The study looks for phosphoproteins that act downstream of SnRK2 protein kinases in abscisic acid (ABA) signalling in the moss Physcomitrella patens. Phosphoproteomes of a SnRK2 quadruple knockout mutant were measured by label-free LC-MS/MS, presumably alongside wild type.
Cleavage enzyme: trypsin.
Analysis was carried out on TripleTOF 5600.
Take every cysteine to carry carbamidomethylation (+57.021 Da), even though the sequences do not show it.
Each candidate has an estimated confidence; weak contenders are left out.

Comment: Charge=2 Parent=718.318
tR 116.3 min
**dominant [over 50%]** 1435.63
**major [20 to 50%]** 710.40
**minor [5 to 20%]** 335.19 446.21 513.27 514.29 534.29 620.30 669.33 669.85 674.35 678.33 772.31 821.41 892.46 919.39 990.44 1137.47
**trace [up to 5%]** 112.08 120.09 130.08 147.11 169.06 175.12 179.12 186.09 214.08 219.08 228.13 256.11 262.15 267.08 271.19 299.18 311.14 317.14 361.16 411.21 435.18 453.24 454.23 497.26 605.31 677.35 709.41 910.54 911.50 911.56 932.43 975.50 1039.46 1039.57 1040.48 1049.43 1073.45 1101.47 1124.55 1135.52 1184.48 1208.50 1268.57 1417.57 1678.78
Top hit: AGVAM[Oxidation]AFS[Phospho]AGAATSK, 0.99
Matched intensity: 56% | Precursor neutral mass: 1434.621 Da
Fragment matches: 130.08 [y1-NH3] | 147.11 [y1] | 228.13 [b3] | 335.19 [y3] | 411.21 [y9-H3PO4 2+] | 446.21 [b5] | 534.29 [y6] | 605.31 [y7] | 669.33 [p-H3PO4 2+] | 674.35 [y8-H3PO4] | 772.31 [y8] | 821.41 [y9-H3PO4] | 892.46 [y10-H3PO4] | 919.39 [y9] | 932.43 [b11-H3PO4] | 990.44 [y10] | 1137.47 [y11] | 1184.48 [b13-H2O] | 1208.50 [y12] | 1435.63 [p]